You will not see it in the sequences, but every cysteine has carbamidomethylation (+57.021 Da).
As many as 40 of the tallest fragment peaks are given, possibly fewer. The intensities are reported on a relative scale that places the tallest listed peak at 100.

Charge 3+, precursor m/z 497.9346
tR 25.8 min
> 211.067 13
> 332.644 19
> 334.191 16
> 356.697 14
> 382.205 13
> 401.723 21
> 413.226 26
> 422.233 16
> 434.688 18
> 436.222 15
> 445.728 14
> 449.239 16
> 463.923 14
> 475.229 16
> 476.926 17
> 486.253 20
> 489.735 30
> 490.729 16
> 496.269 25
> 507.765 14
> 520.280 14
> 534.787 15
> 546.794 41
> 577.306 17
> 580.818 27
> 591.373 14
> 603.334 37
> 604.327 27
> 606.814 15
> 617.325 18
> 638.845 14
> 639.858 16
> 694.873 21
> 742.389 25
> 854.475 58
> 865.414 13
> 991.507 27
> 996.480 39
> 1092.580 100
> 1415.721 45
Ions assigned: 604.327: y6, 854.475: y8 +IH, 496.269: y9++ +H, 1092.580: y10 +T, 546.794: y10++, 603.334: y11++ +L, 638.845: y12++ +A, 382.205: b4-H2O, 436.222: b8-NH3++
First choice: NTALTHIHESLGAK (fairly high)
Chemical formula: C64H106N20O21; Precursor error: -1.5 ppm; Share of listed intensity explained: 35%; Bonds covered: 6 of 13; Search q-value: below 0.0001; Protein match: Aminomethyltransferase (gcvT, A0A1M7BDJ6); Position in protein: 3-16; Observed mass: 1490.782 Da; Order not shown by the fragments: N1-T2, I7-H8, E9-K14

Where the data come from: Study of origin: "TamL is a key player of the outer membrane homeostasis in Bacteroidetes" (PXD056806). Sampled organism(s): Flavobacterium johnsoniae. Experimental condition: medium: CYE medium. The protease used was trypsin. Instrument used: timsTOF Pro.